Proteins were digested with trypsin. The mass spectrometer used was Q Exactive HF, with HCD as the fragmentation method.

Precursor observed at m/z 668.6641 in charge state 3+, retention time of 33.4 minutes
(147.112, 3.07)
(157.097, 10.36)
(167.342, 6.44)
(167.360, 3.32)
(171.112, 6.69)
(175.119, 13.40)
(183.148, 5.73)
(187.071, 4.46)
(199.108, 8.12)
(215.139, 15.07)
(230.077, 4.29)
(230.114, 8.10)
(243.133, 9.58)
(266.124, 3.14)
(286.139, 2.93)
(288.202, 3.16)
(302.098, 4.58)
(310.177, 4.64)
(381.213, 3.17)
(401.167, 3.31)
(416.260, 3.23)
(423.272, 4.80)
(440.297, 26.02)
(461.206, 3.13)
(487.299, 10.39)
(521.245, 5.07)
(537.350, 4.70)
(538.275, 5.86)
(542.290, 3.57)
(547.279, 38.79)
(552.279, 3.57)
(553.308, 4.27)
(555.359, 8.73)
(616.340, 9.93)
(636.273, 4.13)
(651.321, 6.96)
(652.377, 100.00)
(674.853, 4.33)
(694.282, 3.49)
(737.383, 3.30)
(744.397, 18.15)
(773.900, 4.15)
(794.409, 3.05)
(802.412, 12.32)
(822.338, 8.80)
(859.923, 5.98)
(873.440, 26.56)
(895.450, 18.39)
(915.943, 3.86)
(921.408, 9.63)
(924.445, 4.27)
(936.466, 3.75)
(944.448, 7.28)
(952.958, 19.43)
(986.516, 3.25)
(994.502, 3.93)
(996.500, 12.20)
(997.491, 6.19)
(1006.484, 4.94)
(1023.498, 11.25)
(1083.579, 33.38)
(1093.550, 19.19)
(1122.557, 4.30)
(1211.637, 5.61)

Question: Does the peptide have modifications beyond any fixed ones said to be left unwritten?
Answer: No modifications to list.

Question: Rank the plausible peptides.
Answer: VGEDGPTHQPIEQEAQIR
Est. probability: 0.99

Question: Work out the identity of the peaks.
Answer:
* 157.097 = b(2)
* 175.119 = y(1)
* 286.139 = b(3)
* 288.202 = y(2)
* 302.098 = GED internal
* 401.167 = b(4)
* 416.260 = y(3)
* 461.206 = b(9)^2+
* 487.299 = y(4)
* 542.290 = y(9)^2+
* 616.340 = y(5)
* 674.853 = y(11)^2+
* 744.397 = y(6)
* 773.900 = y(13)^2+
* 802.412 = y(14)^2+
* 859.923 = y(15)^2+
* 873.440 = y(7)
* 921.408 = b(9)
* 924.445 = y(16)^2+
* 944.448 = y(17)-NH3^2+
* 952.958 = y(17)^2+
* 986.516 = y(8)
* 1083.579 = y(9)
* 1211.637 = y(10)

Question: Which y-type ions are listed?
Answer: y1, y2, y3, y4, y5, y6, y7, y8, y9, y10, y11, y13, y14, y15, y16 and y17.